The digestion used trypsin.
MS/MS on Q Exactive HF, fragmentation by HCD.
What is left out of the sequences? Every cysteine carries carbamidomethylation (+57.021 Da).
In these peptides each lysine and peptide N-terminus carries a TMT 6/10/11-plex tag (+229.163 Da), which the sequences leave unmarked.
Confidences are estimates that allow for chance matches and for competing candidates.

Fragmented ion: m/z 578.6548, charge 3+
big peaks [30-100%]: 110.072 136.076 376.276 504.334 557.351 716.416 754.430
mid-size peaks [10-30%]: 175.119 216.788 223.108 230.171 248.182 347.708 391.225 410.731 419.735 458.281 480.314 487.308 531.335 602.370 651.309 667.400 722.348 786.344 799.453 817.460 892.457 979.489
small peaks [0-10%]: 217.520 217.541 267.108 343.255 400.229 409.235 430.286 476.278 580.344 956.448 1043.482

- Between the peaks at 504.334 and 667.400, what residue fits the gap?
  Here the gap is 163.066, a match for tyrosine (Y) with its residue mass of 163.063.

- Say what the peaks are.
  * 376.276 = y1
* 504.334 = y2
* 667.400 = y3
* 754.430 = y4
* 343.255 = b1
* 430.286 = b2
* 531.335 = b3
* 602.370 = b4
* 716.416 = b5
* 817.460 = b6
* 487.308 = y2-NH3
* 799.453 = b6-H2O
* 136.076 = Y immonium
* 230.171 = whole tag

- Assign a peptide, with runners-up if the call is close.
  LSTANTYSYQK - confident
Probably mixed in: DIVHSGLAYTM(ox)ER [z=3] - y1 175.119, b2 458.281, b3 557.351, y6 786.344, y8 956.448, y9 1043.482